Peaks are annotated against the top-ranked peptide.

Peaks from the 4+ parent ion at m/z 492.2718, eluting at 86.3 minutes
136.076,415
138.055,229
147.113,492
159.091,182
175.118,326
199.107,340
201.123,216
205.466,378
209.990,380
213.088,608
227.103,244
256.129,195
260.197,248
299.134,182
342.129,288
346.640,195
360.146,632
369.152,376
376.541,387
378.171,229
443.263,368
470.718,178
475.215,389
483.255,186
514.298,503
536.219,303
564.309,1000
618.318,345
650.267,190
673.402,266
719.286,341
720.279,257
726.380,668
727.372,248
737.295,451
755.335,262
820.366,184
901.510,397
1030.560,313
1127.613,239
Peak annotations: imm Y (136.08), y1 (147.11), internal PE-CO (199.11), internal PD (213.09), internal PE (227.10), b2-NH3 (256.13), y2 (260.20), internal PED (342.13), y9+++ (376.54), b4 (443.26), b5 (514.30), y9++ (564.31), y5 (673.40), b7 (726.38), internal PEDLYH (755.34), y7 (901.51), y8 (1030.56), y9 (1127.61)
First choice: [Carbamidomethyl]-SKGLAPDLPEDLYHLIK
Estimated confidence: 55%
Alternatives: SK[Carbamidomethyl]GLAPDLPEDLYHLIK (15%)
Positional isomers that this scan does not fully resolve.
Precursor neutral mass: 1965.058 Da

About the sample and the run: Sample organism: Homo sapiens. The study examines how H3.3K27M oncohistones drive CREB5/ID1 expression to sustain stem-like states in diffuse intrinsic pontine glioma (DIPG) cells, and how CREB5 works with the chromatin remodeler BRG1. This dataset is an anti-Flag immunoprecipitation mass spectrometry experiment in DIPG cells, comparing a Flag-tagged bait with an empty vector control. Enzyme: trypsin. Fragment spectra were generated by HCD and measured on Q Exactive HF.